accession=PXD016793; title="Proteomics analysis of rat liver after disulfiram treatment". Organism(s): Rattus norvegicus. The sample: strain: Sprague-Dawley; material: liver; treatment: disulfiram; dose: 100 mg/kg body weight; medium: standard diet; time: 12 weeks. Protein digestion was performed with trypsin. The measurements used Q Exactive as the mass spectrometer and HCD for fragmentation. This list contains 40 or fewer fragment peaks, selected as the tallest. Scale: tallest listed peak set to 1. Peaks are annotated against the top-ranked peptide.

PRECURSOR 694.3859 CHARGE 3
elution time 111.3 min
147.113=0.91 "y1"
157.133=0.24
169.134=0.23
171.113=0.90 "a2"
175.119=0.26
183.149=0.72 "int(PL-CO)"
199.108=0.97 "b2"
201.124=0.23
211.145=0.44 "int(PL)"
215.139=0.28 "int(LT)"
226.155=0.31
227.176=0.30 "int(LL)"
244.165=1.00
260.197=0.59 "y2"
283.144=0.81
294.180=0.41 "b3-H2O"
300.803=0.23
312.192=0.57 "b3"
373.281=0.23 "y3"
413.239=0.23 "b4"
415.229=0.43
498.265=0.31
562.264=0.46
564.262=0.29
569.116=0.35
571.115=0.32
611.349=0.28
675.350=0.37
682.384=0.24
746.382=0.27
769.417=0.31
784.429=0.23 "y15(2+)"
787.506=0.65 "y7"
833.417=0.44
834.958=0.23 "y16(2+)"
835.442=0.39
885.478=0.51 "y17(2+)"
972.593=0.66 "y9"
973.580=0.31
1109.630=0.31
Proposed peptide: TPLTTSSGNLHGQPVAFLLK, probability 99%
PTMs: none
Theoretical neutral mass: 2080.1317 Da
Error: +2.0 ppm
Explained intensity: 51%
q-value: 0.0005
Protein match: Arginase-1 (Arg1, P07824)
Protein positions: 131-150
Taxon: Rattus norvegicus